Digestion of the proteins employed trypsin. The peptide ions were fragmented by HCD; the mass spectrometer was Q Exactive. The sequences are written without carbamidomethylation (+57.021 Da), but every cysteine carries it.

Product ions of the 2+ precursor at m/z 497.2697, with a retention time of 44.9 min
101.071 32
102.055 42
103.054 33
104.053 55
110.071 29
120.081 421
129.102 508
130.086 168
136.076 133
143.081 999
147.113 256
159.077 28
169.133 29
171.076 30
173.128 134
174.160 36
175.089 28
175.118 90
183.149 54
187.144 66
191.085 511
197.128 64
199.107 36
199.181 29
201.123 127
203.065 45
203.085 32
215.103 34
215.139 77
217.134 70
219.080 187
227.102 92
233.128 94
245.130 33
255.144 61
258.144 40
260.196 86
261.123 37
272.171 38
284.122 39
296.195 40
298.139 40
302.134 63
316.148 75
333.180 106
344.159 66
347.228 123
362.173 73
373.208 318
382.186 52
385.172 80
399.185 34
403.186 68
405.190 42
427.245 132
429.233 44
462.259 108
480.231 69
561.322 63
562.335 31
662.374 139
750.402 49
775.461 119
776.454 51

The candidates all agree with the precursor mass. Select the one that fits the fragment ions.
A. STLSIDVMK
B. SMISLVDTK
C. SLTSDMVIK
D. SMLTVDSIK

Answer D: SMLTVDSIK.

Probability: 0.99
Peak annotations:
| m/z | ion |
|---|---|
| 147.113 | y1 |
| 260.196 | y2 |
| 347.228 | y3 |
| 462.259 | y4 |
| 561.322 | y5 |
| 662.374 | y6 |
| 775.461 | y7 |
| 219.080 | b2 |
| 129.102 | y1-H2O |
| 130.086 | y1-NH3 |
| 191.085 | a2 |
| 284.122 | int(VDS-H2O) |
| 298.139 | int(TVD-H2O) |
| 302.134 | int(VDS) |
| 316.148 | int(TVD) |
| 429.233 | int(LTVD) |
| 104.053 | imm M |